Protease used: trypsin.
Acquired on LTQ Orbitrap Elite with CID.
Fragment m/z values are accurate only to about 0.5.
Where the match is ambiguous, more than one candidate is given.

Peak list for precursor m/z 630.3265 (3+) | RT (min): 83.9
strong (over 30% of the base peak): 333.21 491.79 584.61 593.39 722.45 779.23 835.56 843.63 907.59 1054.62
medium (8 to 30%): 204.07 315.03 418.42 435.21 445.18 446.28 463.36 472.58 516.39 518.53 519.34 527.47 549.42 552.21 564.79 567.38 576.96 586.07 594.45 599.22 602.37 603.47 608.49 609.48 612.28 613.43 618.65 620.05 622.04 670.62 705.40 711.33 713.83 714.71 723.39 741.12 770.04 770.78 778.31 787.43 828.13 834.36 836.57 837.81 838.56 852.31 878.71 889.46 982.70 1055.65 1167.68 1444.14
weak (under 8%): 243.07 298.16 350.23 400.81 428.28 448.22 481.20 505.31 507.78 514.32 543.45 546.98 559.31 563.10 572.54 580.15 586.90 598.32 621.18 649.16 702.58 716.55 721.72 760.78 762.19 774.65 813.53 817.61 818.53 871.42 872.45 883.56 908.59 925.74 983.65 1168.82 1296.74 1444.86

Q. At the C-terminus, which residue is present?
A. The residue is lysine (K).

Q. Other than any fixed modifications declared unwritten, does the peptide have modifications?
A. None to report.

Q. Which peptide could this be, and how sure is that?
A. VSYISTAGGAFLEFLEGK [99%]

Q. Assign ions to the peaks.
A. 204.07 y2, 333.21 y3, 350.23 b3, 418.42 y7^2, 428.28 y4-H2O, 446.28 y4, 463.36 b4, 491.79 y8^2, 527.47 y9^2, 546.98 y10-H2O^2, 584.61 y11^2 or b12^2, 593.39 y5, 594.45 y5 iso1, 620.05 y12^2, 670.62 y13^2, 722.45 y6 or b7, 770.04 b15-H2O^2, 770.78 y15^2, 779.23 b15^2, 817.61 y7-H2O, 835.56 y7, 843.63 b16^2, 852.31 y16^2, 907.59 b10, 908.59 b10 iso1, 982.70 y8, 983.65 y8 iso1, 1054.62 b11, 1055.65 b11 iso1, 1167.68 y11 or b12, 1296.74 b13

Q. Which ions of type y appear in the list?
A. y2, y3, y4, y5, y7, y8, y9, y12, y13, y15 and y16.

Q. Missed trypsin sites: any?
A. Zero missed sites.

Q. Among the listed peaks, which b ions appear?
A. b3, b4, b10, b11, b13, b15 and b16.

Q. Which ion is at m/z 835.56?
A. That's y7 at m/z 835.56, in other words the last 7 residues (LEFLEGK), charge 1+.